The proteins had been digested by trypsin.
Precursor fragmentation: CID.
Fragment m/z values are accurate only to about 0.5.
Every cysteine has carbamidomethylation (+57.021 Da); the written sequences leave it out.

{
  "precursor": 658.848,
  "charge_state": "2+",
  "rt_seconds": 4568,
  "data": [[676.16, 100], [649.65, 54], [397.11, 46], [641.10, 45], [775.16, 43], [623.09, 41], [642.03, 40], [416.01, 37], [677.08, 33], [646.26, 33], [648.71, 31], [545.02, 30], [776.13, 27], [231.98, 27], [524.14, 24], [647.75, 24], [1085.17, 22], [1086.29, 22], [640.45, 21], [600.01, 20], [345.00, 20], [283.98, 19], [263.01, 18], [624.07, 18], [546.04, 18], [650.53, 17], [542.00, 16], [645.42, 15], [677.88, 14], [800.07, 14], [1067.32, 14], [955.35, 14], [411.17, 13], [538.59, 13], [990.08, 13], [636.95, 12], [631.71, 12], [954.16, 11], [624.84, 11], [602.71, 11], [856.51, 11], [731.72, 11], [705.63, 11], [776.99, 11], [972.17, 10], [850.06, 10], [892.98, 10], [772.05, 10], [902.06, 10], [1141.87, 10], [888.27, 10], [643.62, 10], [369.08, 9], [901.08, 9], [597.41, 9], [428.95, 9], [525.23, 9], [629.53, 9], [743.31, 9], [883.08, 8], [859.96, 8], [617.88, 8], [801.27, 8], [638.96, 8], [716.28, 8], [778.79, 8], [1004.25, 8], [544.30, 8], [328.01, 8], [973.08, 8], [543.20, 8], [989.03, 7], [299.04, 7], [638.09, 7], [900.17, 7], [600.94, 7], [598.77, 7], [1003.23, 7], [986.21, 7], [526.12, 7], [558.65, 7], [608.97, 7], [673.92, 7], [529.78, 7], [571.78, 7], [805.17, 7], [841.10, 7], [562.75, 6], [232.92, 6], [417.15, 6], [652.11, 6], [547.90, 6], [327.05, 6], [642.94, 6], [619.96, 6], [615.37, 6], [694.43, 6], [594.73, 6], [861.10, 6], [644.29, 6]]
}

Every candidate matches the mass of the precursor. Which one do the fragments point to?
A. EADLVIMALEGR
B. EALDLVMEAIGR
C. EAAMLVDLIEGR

Answer: B, EALDLVMEAIGR. Matching the b and y ions to the spectrum gives 10 for A, 17 for B and 6 for C.

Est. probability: 99%
Fragment ions: 231.98: y2 | 327.05: y3-H2O | 328.01: y3-NH3 | 345.00: y3 | 416.01: y4 | 417.15: y4 isotope | 428.95: b4 | 524.14: b5-H2O | 525.23: b5-H2O isotope | 542.00: b5 | 543.20: b5 isotope | 545.02: y5 | 558.65: y10++ | 623.09: b6-H2O | 624.07: b6-H2O isotope | 641.10: b6 | 649.65: precursor-H2O++ | 676.16: y6 | 677.08: y6 isotope | 772.05: b7 | 775.16: y7 | 776.13: y7 isotope | 888.27: y8 | 901.08: b8 | 954.16: b9-H2O | 972.17: b9 | 973.08: b9 isotope | 986.21: y9-NH3 | 1003.23: y9 | 1067.32: b10-H2O